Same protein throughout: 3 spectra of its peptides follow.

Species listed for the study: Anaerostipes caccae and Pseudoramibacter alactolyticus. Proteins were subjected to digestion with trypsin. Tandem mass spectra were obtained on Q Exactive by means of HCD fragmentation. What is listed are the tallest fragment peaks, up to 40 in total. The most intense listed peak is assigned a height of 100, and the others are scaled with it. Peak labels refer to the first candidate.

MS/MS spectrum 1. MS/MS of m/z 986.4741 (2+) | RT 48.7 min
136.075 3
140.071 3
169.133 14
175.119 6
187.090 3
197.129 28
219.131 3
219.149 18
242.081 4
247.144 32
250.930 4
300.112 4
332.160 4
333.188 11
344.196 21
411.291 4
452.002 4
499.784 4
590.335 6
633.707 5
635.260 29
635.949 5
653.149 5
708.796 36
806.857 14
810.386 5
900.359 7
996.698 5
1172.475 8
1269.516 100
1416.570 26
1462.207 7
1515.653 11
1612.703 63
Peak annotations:
175.12	y1 +R
333.19	y3 +SA
900.36	y7
1172.48	y10 +GTN
1269.52	y11 +P
635.26	y11++
708.80	y12++ +F
1515.65	y13 +V
1612.70	y14 +P
806.86	y14++
247.14	b2 +VF
219.15	a2
169.13	internal-PV-CO
197.13	internal-PV
344.20	internal-PVF
136.08	immonium Y
Candidate: VFIPVFPGTNC[+57.0215]EYDSAR [near certain, 99%]

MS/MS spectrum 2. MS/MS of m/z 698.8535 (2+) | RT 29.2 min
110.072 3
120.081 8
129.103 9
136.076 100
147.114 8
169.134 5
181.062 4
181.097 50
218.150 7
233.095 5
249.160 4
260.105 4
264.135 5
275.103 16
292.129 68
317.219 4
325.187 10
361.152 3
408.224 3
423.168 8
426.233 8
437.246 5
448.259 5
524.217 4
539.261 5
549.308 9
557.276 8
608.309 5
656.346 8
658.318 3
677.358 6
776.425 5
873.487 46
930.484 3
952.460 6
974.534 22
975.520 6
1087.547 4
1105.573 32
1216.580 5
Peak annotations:
147.11	y1 +K
218.15	y2 +A
317.22	y3 +V
448.26	y4 +M
549.31	y5 +T
873.49	y8 +PVQ
437.25	y8++
974.53	y9 +T
1105.57	y10 +M
292.13	b2 +YQ
423.17	b3 +M
524.22	b4 +T
129.10	y1-H2O
608.31	y11-H2O++
275.10	b2-NH3
264.14	a2
233.10	internal-MT
260.11	internal-QM
325.19	internal-PVQ
361.15	internal-QMT
426.23	internal-TPVQ
557.28	internal-PVQTM
656.35	internal-PVQTMV
136.08	immonium Y
Candidate: YQMTPVQTMVAK [near certain, 99%]

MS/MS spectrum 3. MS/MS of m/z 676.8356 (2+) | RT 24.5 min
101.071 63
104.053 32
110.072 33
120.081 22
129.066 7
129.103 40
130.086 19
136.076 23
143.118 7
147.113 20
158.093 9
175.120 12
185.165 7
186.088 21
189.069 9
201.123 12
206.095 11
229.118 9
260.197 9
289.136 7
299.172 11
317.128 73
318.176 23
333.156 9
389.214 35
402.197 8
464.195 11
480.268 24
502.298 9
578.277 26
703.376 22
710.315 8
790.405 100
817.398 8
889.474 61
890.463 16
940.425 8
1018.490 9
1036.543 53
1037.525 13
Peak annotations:
147.11	y1 +K
318.18	y3 +GN
389.21	y4 +A
502.30	y5 +I
703.38	y7 +SN
790.41	y8 +S
889.47	y9 +V
1036.54	y10 +F
189.07	b2 +MG
317.13	b3 +Q
464.20	b4 +F
129.10	y1-H2O
130.09	y1-NH3
289.14	a3
129.07	internal-AG
158.09	internal-GQ-CO
186.09	internal-GQ
299.17	internal-NIA
333.16	internal-GQF
402.20	internal-SSNI
101.07	immonium Q
104.05	immonium M
120.08	immonium F
Candidate: MGQFVSSNIAGNK [near certain, 99%]

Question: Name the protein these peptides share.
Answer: Phosphoribosylformylglycinamidine synthase (ANACAC_00434, B0MA60, Anaerostipes caccae).

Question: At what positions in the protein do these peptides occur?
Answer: YQMTPVQTMVAK (677-688), VFIPVFPGTNCEYDSAR (988-1004), MGQFVSSNIAGNK (1224-1236).

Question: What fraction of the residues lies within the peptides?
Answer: The sequence coverage is 42 of 1249 residues, equal to 3%.